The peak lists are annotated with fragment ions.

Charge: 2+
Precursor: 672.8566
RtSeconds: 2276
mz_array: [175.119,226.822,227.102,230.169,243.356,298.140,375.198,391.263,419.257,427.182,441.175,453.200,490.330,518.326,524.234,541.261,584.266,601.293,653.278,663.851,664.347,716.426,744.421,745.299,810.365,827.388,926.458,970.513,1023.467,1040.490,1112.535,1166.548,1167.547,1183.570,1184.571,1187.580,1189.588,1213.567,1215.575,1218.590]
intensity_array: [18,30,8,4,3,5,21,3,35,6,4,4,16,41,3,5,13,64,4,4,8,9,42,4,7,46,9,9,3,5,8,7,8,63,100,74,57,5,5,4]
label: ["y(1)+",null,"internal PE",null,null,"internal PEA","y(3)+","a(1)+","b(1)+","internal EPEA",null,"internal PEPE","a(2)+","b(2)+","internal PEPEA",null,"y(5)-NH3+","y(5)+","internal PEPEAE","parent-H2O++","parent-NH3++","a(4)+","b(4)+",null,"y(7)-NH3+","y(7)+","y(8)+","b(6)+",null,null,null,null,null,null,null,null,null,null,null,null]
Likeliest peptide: [TMTpro]-NVPEPEAER
Match probability: 0.99
Mods: a TMTpro tag on the N-terminus | Error: -1.4 ppm | Backbone bonds with an ion: 5 of 8 | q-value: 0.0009 | Protein: MDR-type permease (Bd1422, Q6MN41) | Protein positions: 176-184 | Organism: Bdellovibrio bacteriovorus | Neutral mass: 1343.699 Da | Residues the ladder does not order: P3-E4, P5-E6, A7-E8

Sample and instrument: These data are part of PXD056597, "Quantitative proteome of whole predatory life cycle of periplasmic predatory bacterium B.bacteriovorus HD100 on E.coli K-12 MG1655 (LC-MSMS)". The sample originates from Bdellovibrio bacteriovorus HD100. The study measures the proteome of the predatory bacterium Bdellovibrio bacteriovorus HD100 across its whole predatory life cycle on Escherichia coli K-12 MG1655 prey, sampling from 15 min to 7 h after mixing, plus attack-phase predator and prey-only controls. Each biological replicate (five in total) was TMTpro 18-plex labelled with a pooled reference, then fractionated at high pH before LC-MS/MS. Recorded for this sample: strain: HD100 and K-12 MG1655; material: cell pellet; genotype: wild type; medium: Ca/HEPES buffer. The proteins underwent trypsin digestion. Instrument of acquisition: Orbitrap Fusion Lumos.